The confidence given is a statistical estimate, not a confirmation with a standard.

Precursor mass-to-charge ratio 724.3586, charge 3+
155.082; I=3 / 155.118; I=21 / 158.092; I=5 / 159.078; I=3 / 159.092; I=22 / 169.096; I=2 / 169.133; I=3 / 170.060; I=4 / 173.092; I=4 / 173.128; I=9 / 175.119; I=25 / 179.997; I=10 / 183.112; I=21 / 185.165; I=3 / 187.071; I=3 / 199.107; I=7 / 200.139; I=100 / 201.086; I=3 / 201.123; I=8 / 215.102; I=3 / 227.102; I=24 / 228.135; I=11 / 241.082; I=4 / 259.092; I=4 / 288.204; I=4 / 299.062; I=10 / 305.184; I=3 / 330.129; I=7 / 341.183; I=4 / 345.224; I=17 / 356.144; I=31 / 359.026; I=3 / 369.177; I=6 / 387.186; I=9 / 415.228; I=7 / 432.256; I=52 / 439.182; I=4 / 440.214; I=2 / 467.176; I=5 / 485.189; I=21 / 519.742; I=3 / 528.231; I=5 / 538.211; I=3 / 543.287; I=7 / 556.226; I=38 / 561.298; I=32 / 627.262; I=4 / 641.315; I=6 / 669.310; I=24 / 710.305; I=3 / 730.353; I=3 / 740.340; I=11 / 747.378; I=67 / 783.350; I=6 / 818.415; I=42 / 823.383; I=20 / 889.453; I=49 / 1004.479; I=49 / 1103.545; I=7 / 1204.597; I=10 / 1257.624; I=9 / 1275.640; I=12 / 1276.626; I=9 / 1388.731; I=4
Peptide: NIPEEEAIATVDAAWESGIR
Chance of being right: 99%
Intensity explained: 83%
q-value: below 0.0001
Protein: Aldo/keto reductase family protein (BG04_758, A0A0B6A960)
Residues: 22-41
Protein's organism: Priestia megaterium
Observed mass: 2170.054 Da
Stretches of unproven order: N1-I2, P3-A7
What each peak is: int AT-H2O (155.082); y1-NH3 (158.092); imm. W (159.092); int AT (173.092); int TV-CO (173.128); y1 (175.119); int TV-H2O (183.112); int DA (187.071); int PE-CO (199.107); a2 (200.139); int EA (201.086); int TV (201.123); int VD (215.102); int PE (227.102); b2 (228.135); int EE-H2O (241.082); int EE (259.092); y2 (288.204); int EEA (330.129); y3 (345.224); int PEE (356.144); int ATVD (387.186); y4-NH3 (415.228); y4 (432.256); int PEEE (485.189); y5-H2O (543.287); int PEEEA (556.226); y5 (561.298); int PEEEAI (669.310); y6-NH3 (730.353); y6 (747.378); b7 (783.350); y7 (818.415); y8 (889.453); y9 (1004.479); y10 (1103.545); y11 (1204.597); y12-H2O (1257.624); y12 (1275.640)

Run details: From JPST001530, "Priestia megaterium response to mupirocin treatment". The sample was obtained from Priestia megaterium NBRC 15308 = ATCC 14581. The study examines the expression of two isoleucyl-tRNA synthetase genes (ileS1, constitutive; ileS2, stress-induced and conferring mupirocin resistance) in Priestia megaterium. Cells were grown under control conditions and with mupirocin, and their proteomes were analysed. Conditions of this sample: strain: NBRC 15308 (ATCC 14581). The peptides result from digestion with trypsin. Mass spectrometer used: Q Exactive.